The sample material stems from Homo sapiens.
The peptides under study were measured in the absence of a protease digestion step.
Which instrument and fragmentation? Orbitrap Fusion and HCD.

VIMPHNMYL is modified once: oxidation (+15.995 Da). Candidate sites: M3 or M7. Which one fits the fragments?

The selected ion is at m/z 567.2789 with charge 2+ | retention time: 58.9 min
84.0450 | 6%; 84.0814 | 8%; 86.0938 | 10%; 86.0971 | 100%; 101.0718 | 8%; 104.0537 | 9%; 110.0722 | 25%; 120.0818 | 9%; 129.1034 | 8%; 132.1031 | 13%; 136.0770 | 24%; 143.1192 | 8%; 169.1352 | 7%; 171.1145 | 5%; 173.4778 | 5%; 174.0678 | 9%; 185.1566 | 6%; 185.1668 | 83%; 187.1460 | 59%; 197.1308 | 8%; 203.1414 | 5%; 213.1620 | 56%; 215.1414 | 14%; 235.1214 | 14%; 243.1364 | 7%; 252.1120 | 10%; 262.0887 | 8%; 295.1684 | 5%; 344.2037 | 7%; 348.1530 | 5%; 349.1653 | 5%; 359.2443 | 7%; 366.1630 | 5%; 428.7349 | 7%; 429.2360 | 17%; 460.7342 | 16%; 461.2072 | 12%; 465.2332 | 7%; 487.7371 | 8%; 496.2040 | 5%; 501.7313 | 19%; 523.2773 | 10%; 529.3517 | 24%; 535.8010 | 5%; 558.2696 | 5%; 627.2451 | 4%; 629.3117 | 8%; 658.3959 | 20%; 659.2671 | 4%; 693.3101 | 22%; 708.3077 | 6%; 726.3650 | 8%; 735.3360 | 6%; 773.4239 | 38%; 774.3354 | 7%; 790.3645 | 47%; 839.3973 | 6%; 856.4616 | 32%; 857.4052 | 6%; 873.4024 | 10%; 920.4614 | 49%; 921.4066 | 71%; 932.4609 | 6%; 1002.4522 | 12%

The answer is M7, corresponding to VIMPHNM[Oxidation]YL. ion(s): b3 at 344.2037, y5 at 693.3101 and y6 at 790.3645 | fits: M7 | does not fit: M3.

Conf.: 99%
Peak labels:
  86.0971 imm. L/I
  185.1668 a2
  921.4066 y7
  213.1620 b2
  790.3645 y6
  110.0722 imm. H
  136.0770 imm. Y
  693.3101 y5
  501.7313 b8++
  235.1214 PH internal
  132.1031 y1
  461.2072 y7++
  252.1120 HN internal
  104.0537 imm. M
  629.3117 y5-CH4SO
  726.3650 y6-CH4SO
  262.0887 NM[Oxidation] internal
  344.2037 b3
  839.3973 b7
  857.4052 y7-CH4SO
  496.2040 PHNM[Oxidation] internal
  366.1630 MPH internal
  295.1684 y2
  349.1653 PHN internal
  659.2671 PHNM[Oxidation]Y internal
Likely co-fragmented peptide: TLM[Oxidation]DEGLRLA/2 at m/z 567.80, with y2 203.1414, b2 215.1414, y3 359.2443, y5 529.3517, y6 658.3959, y7 773.4239, y8 920.4614, b8 932.4609